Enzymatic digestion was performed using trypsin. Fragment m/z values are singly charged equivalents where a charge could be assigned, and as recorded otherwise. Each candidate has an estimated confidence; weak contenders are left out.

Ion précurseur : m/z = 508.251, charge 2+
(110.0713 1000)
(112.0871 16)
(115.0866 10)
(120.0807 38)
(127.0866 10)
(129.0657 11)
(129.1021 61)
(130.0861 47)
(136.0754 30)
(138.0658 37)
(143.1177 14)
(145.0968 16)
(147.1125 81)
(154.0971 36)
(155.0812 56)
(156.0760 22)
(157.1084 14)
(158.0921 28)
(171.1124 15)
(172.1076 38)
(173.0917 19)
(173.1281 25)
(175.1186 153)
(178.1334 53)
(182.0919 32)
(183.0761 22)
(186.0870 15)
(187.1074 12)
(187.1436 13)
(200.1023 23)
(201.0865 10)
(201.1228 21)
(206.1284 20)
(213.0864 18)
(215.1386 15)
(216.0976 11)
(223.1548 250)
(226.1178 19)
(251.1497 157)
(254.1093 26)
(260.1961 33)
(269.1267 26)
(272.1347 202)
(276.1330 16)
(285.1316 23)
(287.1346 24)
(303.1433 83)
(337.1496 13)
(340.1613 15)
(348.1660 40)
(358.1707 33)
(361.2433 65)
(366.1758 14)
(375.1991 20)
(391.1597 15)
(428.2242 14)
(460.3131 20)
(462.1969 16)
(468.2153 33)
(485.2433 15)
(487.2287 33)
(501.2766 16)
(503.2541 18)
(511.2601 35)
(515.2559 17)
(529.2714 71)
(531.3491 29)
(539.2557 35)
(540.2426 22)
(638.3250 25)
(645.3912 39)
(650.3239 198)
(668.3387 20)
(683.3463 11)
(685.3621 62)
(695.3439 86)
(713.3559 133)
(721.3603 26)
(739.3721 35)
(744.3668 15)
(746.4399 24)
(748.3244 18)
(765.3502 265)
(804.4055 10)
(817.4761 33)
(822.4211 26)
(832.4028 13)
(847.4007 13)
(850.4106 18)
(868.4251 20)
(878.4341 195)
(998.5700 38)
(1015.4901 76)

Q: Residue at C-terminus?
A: Arginine (R).

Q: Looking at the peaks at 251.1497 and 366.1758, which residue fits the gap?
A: Taking the difference yields 115.0261, in agreement with aspartate (D), residue mass 115.0269.

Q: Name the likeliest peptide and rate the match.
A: HLDFQAER
Reliability: high
Lower-ranked matches: none

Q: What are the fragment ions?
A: 110.07 [imm H], 765.35 [y6], 223.15 [a2], 650.32 [y5], 878.43 [y7], 251.15 [b2], 175.12 [y1], 1015.49 [prec], 348.17 [b3-H2O], 120.08 [imm F], 172.11 [int(QA-CO)], 358.17 [y3-NH3], 158.09 [y1-NH3], 287.13 [y2-NH3], 200.10 [int(QA)], 183.08 [int(AE-H2O)], 375.20 [y3], 173.09 [int(AE-CO)], 748.32 [y6-NH3], 503.25 [y4], 462.20 [int(DFQA)], 112.09 [imm R-NH3], 276.13 [int(FQ)], 485.24 [y4-H2O], 391.16 [int(DFQ)], 157.11 [y1-H2O], 366.18 [b3], 201.09 [int(AE)]

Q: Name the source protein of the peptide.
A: Dymeclin (LOC118279635, A0A9R0E553, Spodoptera frugiperda), residues 129 to 136; it is shared, with other genes numbering 1.

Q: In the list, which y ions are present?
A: y1, y3, y4, y5, y6 and y7.

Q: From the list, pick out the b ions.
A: b2 and b3.

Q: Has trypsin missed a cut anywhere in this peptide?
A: Missed sites: 0.